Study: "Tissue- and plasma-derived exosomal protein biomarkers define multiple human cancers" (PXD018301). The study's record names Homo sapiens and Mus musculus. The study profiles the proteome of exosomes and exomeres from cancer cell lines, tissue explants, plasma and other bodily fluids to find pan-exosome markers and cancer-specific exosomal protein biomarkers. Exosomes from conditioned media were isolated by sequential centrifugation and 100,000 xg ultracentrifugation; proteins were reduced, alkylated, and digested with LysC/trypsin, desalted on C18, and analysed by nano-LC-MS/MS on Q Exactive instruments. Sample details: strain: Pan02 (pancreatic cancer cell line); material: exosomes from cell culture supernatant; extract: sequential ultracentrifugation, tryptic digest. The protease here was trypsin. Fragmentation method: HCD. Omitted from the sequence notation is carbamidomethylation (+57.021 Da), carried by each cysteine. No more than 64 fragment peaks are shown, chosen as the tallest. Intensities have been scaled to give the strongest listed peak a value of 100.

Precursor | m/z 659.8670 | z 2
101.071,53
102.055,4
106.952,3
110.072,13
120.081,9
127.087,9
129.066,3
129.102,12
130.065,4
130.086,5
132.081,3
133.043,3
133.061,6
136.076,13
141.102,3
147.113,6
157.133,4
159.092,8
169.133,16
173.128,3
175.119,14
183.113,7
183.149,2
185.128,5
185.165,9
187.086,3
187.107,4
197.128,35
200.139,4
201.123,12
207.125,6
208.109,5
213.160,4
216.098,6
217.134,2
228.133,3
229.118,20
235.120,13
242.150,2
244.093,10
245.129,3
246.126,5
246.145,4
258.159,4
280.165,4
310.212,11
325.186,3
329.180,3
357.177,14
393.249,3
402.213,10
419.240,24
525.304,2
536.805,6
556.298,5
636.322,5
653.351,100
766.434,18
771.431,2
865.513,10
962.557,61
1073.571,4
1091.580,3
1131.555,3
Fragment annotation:
m/z 175.119: y1 +R
m/z 419.240: y3 +PF
m/z 556.298: y4 +H
m/z 653.351: y5 +P
m/z 766.434: y6 +I
m/z 962.557: y8 +PV
m/z 229.118: b2 +LD
m/z 357.177: b3 +Q
m/z 402.213: y3-NH3
m/z 636.322: y5-NH3
m/z 201.123: a2
m/z 329.180: a3
m/z 169.133: int PV-CO
m/z 185.165: int VI-CO
m/z 197.128: int PV
m/z 207.125: int PH-CO
m/z 213.160: int VI
m/z 216.098: int DQ-CO
m/z 217.134: int PF-CO
m/z 235.120: int PH
m/z 244.093: int DQ
m/z 245.129: int PF
m/z 310.212: int PVI
m/z 325.186: int QPV
m/z 101.071: imm(Q)
m/z 110.072: imm(H)
m/z 120.081: imm(F)
Leading candidate: LDQPVIPHPFR, very strong, 99%
PTMs: none
Formula: C62H95N17O15
Calculated monoisotopic mass: 1317.7194 Da
Error: +0.1 ppm
Cleavages seen: 7 of 10
Observed mass: 1317.719 Da